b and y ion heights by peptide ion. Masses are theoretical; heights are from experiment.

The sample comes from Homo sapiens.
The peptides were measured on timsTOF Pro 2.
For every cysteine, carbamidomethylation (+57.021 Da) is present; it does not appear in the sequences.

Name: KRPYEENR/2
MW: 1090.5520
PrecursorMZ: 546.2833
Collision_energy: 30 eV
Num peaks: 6
285.203 100 b2
289.162 56 y2
674.362 84 b5
803.405 92 b6
807.363 76 y6
917.448 66 b7

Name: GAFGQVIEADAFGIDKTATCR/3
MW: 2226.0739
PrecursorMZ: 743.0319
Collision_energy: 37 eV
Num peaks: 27
276.134 69 b3
333.156 100 b4
335.150 46 y2
368.692 51 y6^2
461.214 31 b5
507.234 29 y4
511.258 17 y9^2
560.283 19 b6
584.793 51 y10^2
608.282 43 y5
620.311 42 y11^2
673.367 18 b7
677.825 22 y12^2
713.343 31 y13^2
736.377 53 y6
777.865 6 y14^2
834.406 71 y15^2
851.404 36 y7
883.941 27 y16^2
947.970 34 y17^2
976.481 61 y18^2
1021.510 14 y9
1168.578 29 y10
1239.615 47 y11
1354.642 26 y12
1425.679 23 y13
1554.722 6 y14

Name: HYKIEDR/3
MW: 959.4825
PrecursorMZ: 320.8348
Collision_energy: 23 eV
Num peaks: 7
290.146 50 y2
301.130 59 b2
419.188 100 y3
429.224 22 b3
532.273 92 y4
660.367 51 y5
671.351 32 b5

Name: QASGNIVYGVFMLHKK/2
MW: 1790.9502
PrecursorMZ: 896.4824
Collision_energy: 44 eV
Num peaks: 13
275.208 100 y2
412.267 74 y3
458.199 69 b5
525.351 19 y4
571.283 71 b6
656.391 17 y5
902.528 40 y7
959.549 52 y8
1122.613 40 y9
1221.681 17 y10
1334.765 60 y11
1448.808 95 y12
1592.862 38 y14

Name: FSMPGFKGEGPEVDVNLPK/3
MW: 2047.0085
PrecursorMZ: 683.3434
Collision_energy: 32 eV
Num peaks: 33
235.108 14 b2
244.166 63 y2
357.250 22 y3
366.148 15 b3
463.201 20 b4
471.293 35 y4
505.779 61 y9^2
520.222 8 b5
534.290 19 y10^2
570.361 100 y5
632.787 30 b12^2
685.388 60 y6
691.370 35 y13^2
764.904 28 y14^2
784.456 70 y7
789.369 19 b15^2
793.415 48 y15^2
795.386 18 b7
841.941 97 y16^2
852.407 7 b8
907.461 26 y17^2
913.499 14 y8
950.977 87 y18^2
951.459 67 b18^2
981.450 27 b9
1010.552 29 y9
1038.471 15 b10
1067.573 57 y10
1196.616 42 y11
1253.637 45 y12
1264.567 6 b12
1381.732 15 y13
1585.822 6 y15

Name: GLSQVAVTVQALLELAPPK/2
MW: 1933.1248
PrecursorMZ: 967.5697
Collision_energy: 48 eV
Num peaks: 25
244.166 21 y2
258.145 18 b3
341.218 100 y3
386.203 35 b4
412.255 11 y4
485.272 38 b5
525.340 10 y5
556.309 30 b6
654.382 31 y6
655.377 16 b7
756.425 8 b8
767.466 19 y7
855.493 10 b9
880.550 15 y8
951.587 16 y9
1054.589 7 b11
1079.646 25 y10
1167.673 10 b12
1178.714 19 y11
1279.762 30 y12
1280.757 26 b13
1378.830 17 y13
1449.868 24 y14
1548.936 8 y15
1676.995 19 y16

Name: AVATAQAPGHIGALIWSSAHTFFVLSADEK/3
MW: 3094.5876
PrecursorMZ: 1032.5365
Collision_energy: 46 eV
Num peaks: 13
613.330 56 b7
647.327 40 y11^2
662.336 100 y6
710.383 20 b8
862.918 71 y15^2
970.510 18 b20^2
1021.034 75 b21^2
1055.541 47 y9
1096.573 47 y20^2
1258.690 36 b14
1371.774 40 b15
1377.206 47 y26^2
1410.727 42 b28^2

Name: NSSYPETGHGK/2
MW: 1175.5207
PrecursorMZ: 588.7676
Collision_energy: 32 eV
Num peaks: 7
398.215 33 y4
452.178 87 b4
499.262 65 y5
628.305 100 y6
725.358 87 y7
975.453 68 y9
1030.422 15 b10

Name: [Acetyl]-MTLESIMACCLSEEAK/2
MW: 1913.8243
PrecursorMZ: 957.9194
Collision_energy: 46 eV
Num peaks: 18
275.106 36 b2
347.193 27 y3
388.190 100 b3
476.235 33 y4
517.233 70 b4
563.267 8 y5
604.265 19 b5
676.351 29 y6
717.349 38 b6
836.382 18 y7
848.389 18 b7
919.426 7 b8
996.412 38 y8
1067.450 40 y9
1198.490 10 y10
1311.574 9 y11
1398.606 44 y12
1527.649 19 y13

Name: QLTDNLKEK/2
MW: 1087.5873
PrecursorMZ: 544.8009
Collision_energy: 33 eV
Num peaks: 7
276.155 21 y2
404.250 89 y3
517.334 100 y4
631.377 62 y5
746.404 94 y6
813.446 45 b7
847.452 45 y7

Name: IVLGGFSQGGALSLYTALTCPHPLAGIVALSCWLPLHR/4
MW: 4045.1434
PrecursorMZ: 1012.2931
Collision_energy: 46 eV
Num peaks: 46
213.160 19 b2
383.265 7 b4
425.262 22 y3
440.287 59 b5
491.258 29 y7^2
522.315 79 y4
534.774 100 y8^2
587.355 43 b6
591.316 41 y9^2
626.835 26 y10^2
635.399 55 y5
674.387 18 b7
676.369 22 y11^2
761.422 8 y13^2
802.446 18 b8
821.478 7 y6
859.467 39 b9
902.009 24 y16^2
916.489 16 b10
970.538 52 y17^2
981.509 7 y7
987.526 24 b11
1019.064 26 y18^2
1068.541 28 y8
1099.080 22 y19^2
1122.578 32 b22^2
1149.604 14 y20^2
1181.625 7 y9
1187.642 48 b13
1206.146 7 y21^2
1241.664 24 y22^2
1252.662 41 y10
1291.675 36 b26^2
1292.188 42 y23^2
1300.726 15 b14
1351.730 7 y11
1373.720 29 y24^2
1430.262 25 y25^2
1433.270 16 b29^2
1463.789 19 b15
1464.814 22 y12
1473.778 34 y26^2
1489.812 9 b30^2
1521.836 33 y13
1592.873 27 y14
1594.349 16 y29^2

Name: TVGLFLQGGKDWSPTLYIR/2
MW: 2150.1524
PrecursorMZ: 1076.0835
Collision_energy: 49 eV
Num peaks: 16
258.145 56 b3
371.229 38 b4
451.266 43 y3
518.297 26 b5
564.350 100 y4
762.451 54 y6
816.461 46 b8
849.483 12 y7
1035.562 45 y8
1116.605 63 b11
1150.589 12 y9
1302.684 21 b12
1335.706 13 y11
1389.716 46 b13
1392.727 24 y12
1520.786 29 y13